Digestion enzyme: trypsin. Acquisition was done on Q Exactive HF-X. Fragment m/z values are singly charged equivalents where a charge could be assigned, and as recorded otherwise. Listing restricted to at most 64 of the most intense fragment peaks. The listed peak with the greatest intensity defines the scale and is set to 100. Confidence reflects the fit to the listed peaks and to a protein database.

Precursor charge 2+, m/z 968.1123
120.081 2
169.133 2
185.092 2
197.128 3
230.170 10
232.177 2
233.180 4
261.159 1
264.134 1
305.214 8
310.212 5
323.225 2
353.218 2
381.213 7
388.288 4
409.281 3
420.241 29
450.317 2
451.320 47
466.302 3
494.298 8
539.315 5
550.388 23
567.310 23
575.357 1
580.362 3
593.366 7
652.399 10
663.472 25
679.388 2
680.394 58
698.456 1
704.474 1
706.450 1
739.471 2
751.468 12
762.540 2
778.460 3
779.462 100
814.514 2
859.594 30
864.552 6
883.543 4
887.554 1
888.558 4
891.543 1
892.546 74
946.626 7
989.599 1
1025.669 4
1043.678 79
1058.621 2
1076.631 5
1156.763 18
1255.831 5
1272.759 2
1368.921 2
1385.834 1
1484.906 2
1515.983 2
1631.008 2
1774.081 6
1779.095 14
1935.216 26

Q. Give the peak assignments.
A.
451.32	y1 +K[TMTpro]
550.39	y2 +V
663.47	y3 +L
762.54	y4 +V
859.59	y5 +P
946.63	y6 +S
1043.68	y7 +P
1156.76	y8 +I
1255.83	y9 +V
1368.92	y10 +L
1515.98	y11 +F
420.24	b1 +[TMTpro]-D
567.31	b2 +F
680.39	b3 +L
779.46	b4 +V
892.55	b5 +I
989.60	b6 +P
1076.63	b7 +S
1272.76	b9 +PV
1385.83	b10 +L
1484.91	b11 +V
1025.67	y7-18
1058.62	b7-18
539.32	a2
652.40	a3
751.47	a4
864.55	a5
1935.22	parent
169.13	internal-PV-28
185.09	internal-PS
197.13	internal-PV
261.16	internal-FL
310.21	internal-VIP
381.21	internal-PSPV
409.28	internal-PVLV
494.30	internal-PSPVL
593.37	internal-PSPVLV
120.08	imm F
305.21	intact tag

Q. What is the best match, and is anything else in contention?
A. [TMTpro]-DFLVIPSPVLVK[TMTpro], 99%